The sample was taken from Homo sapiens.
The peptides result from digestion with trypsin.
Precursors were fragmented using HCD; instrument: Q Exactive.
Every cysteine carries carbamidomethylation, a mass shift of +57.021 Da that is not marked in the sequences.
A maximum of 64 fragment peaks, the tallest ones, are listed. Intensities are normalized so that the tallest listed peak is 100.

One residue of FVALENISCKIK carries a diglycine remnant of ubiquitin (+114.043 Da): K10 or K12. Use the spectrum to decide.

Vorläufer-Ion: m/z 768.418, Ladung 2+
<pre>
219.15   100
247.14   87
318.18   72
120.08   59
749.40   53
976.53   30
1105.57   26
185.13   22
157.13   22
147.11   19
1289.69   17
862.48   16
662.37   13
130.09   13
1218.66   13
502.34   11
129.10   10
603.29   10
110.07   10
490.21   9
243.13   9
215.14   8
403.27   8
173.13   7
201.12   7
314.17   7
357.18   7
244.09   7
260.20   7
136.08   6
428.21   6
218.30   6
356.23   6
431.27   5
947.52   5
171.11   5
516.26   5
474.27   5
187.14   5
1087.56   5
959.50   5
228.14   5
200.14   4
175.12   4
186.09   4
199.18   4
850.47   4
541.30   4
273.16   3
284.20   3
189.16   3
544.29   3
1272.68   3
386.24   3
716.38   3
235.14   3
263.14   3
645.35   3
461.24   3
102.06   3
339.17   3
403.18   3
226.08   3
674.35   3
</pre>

The modification is on K10: FVALENISCK[GG]IK. Placement on K10 fits y1 at 147.11 and y2 at 260.20; placement on K12 does not.

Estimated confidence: 99%
Assignments: {"102.06": "immonium E", "120.08": "immonium F", "129.10": "y1-H2O", "130.09": "y1-NH3", "147.11": "y1", "157.13": "internal-AL-CO", "171.11": "internal-VA", "173.13": "internal-IS-CO", "185.13": "internal-AL", "200.14": "internal-NI-CO", "201.12": "internal-IS", "215.14": "internal-LE-CO", "219.15": "a2", "226.08": "internal-EN-H2O", "228.14": "internal-NI", "243.13": "internal-LE", "244.09": "internal-EN", "247.14": "b2", "260.20": "y2", "284.20": "internal-VAL", "314.17": "internal-ALE", "318.18": "b3", "339.17": "internal-LEN-H2O", "356.23": "internal-K[GG]I", "357.18": "internal-LEN", "403.18": "internal-CK[GG]", "403.27": "a4", "428.21": "internal-ALEN", "431.27": "b4", "490.21": "internal-SCK[GG]", "502.34": "y3", "516.26": "internal-CK[GG]I", "544.29": "y8-H2O^2", "603.29": "internal-ISCK[GG]", "645.35": "y10^2", "662.37": "y4", "674.35": "b6", "749.40": "y5", "862.48": "y6", "959.50": "y7-NH3", "976.53": "y7", "1087.56": "y8-H2O", "1105.57": "y8", "1218.66": "y9", "1272.68": "y10-NH3", "1289.69": "y10"}